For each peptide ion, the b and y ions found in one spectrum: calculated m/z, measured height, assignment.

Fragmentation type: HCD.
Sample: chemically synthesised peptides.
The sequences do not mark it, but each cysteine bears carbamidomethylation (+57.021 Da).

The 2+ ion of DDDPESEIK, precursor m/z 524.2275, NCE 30
147.113,200 = y1
231.061,530 = b2
260.197,110 = y2
346.088,210 = b3
351.687,420 = y6(2+)
389.239,30 = y3
409.201,90 = y7(2+)
476.271,140 = y4
605.314,150 = y5
702.367,1000 = y6
788.258,10 = b7
817.394,300 = y7
932.421,30 = y8

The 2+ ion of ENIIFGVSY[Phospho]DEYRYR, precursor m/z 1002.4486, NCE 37
175.119,170 = y1
244.093,1000 = b2
338.182,80 = y2
357.177,470 = b3
470.261,50 = b4
616.243,30 = y8(2+)
657.347,100 = y4
665.777,30 = y9(2+)
694.288,120 = y10(2+)
767.822,160 = y11(2+)
786.389,200 = y5
824.364,120 = y12(2+)
901.416,30 = y6
1144.446,30 = y7
1231.478,190 = y8
1330.546,40 = y9
1387.568,170 = y10
1534.636,140 = y11

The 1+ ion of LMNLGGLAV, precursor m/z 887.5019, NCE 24
189.123,31 = y2
359.175,312 = b3
359.229,31 = y4
416.250,78 = y5
472.259,297 = b4
529.280,94 = b5
529.334,156 = y6
586.302,312 = b6
643.377,312 = y7
699.386,984 = b7
770.423,1000 = b8
774.418,31 = y8

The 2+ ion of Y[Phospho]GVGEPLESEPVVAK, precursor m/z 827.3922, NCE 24
147.113,20 = y1
218.150,70 = y2
301.058,30 = b2
317.218,40 = y3
400.127,150 = b3
457.148,50 = b4
513.340,110 = y5
534.800,130 = y10(2+)
586.191,310 = b5
599.322,20 = y11(2+)
627.832,20 = y12(2+)
642.382,20 = y6
677.367,60 = y13(2+)
705.877,20 = y14(2+)
729.414,100 = y7
796.328,50 = b7
858.457,70 = y8
925.370,50 = b8
971.541,20 = y9
1012.402,20 = b9
1068.594,1000 = y10
1141.445,50 = b10
1197.636,50 = y11
1254.658,190 = y12
1337.566,20 = b12
1436.635,40 = b13
1507.672,10 = b14

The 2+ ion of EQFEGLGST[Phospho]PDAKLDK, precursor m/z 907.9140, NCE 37
147.113,150 = y1
258.108,710 = b2
262.140,270 = y2
375.224,290 = y3
405.177,150 = b3
503.319,250 = y4
574.356,410 = y5
591.241,40 = b5
641.308,70 = y12(2+)
689.383,50 = y6
786.436,1000 = y7
1111.503,130 = y10
1281.609,60 = y12

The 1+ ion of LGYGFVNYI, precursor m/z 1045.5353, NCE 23
295.165,70 = y2
391.198,50 = b4
409.208,70 = y3
508.277,120 = y4
538.266,220 = b5
637.334,720 = b6
655.345,50 = y5
712.366,90 = y6
751.377,410 = b7
875.430,180 = y7
914.441,1000 = b8
932.451,60 = y8